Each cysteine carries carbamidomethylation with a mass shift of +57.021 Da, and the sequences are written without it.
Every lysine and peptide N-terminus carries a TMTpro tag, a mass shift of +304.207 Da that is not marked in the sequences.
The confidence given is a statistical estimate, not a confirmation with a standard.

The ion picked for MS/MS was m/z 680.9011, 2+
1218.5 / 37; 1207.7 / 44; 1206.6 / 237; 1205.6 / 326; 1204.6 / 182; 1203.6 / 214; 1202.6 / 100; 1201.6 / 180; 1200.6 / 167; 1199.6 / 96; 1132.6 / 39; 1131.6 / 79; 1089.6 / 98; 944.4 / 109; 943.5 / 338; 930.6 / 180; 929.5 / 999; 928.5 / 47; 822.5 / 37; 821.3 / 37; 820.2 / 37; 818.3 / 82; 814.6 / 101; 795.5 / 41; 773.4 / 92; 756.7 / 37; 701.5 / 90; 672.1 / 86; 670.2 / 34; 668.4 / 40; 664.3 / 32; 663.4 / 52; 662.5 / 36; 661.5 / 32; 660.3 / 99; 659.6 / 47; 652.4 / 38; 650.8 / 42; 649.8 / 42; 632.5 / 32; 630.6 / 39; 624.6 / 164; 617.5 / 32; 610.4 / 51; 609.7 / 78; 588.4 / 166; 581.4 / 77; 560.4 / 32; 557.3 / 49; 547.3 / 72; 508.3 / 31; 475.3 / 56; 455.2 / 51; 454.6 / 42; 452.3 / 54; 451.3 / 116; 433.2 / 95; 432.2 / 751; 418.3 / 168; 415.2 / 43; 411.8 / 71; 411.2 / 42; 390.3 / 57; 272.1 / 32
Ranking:
* LGLLLDCPR (prob. 99%)
Elemental formula: C54[13C]7H106N14[15N]2O16S; Calculated mass: 1359.7869 Da; Matched intensity: 52%; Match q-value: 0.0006; From protein: Kelch-like protein 41 (KLHL41, O60662); Neutral mass: 1359.788 Da; Order taken from the database: P8-R9
Ions assigned: 272.1 y2; 390.3 a1; 415.2 y3-17; 418.3 b1; 432.2 y3; 433.2 y3+i; 475.3 b2; 547.3 y4; 560.4 a3; 588.4 b3; 660.3 y5; 672.1 prec-18^2; 701.5 b4; 773.4 y6; 814.6 b5; 929.5 b6; 930.6 b6+i; 943.5 y8; 944.4 y8+i; 1089.6 b7

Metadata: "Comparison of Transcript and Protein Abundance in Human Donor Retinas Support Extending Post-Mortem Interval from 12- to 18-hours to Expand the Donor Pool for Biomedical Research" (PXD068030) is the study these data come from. Origin (species): Homo sapiens. Conditions of this sample: material: retina (macular punch inferior to fovea); mixed in multiplex: post-mortem interval 12 h and 18 h, 7 donors; fraction: high pH fraction 31% acetonitrile. The protease here was trypsin. Instrument: Orbitrap Eclipse (fragmentation by CID). Fragment m/z values are accurate only to about 0.5.